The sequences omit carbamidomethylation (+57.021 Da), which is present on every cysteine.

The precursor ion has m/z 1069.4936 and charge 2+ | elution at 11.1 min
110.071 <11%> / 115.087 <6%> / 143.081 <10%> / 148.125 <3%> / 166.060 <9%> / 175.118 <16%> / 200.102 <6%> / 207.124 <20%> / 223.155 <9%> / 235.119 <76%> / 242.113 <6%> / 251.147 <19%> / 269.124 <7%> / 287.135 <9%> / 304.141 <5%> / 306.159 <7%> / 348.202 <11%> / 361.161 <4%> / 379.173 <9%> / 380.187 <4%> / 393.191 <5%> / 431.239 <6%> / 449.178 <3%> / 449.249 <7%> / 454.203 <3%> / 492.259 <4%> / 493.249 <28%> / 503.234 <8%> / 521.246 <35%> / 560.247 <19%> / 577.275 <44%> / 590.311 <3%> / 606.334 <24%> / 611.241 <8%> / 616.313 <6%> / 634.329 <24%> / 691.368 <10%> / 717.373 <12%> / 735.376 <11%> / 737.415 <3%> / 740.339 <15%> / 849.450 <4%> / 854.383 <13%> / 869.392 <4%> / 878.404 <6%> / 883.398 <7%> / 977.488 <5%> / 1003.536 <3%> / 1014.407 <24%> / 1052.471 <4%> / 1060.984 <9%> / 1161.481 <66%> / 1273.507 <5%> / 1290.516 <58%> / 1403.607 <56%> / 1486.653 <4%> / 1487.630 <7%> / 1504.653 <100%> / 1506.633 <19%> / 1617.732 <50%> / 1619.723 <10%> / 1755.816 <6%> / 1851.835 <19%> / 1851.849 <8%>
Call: AAGSPHLTLEFCNYPSSMR
Chance of being right: 99%
Close rivals: none
Modified residues: only the fixed ones
Matched intensity: 85%
Order taken from the database: P5-H6, P15-S16
Ion assignments: immonium H at 110.071; a2 at 115.087; b2 at 143.081; y1 at 175.118; b3 at 200.102; internal PH-CO at 207.124; internal HL-CO at 223.155; internal PH at 235.119; internal GSP at 242.113; internal HL at 251.147; b4-H2O at 269.124; b4 at 287.135; y2 at 306.159; internal PHL at 348.202; internal GSPH at 379.173; y3 at 393.191; internal PHLT at 449.249; a6 at 493.249; b6-H2O at 503.234; b6 at 521.246; y5-NH3 at 560.247; y5 at 577.275; a7 at 606.334; b7-H2O at 616.313; b7 at 634.329; b8-H2O at 717.373; b8 at 735.376; y6 at 740.339; y7 at 854.383; y14-NH3^2+ at 869.392; y8 at 1014.407; p-NH3^2+ at 1060.984; y9 at 1161.481; y10-NH3 at 1273.507; y10 at 1290.516; y11 at 1403.607; y12-H2O at 1486.653; y12-NH3 at 1487.630; y12 at 1504.653; y13 at 1617.732; y15 at 1851.849

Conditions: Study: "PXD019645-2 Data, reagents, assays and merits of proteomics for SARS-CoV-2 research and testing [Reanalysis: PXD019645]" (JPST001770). Digested with trypsin. Data acquired on Orbitrap Fusion Lumos.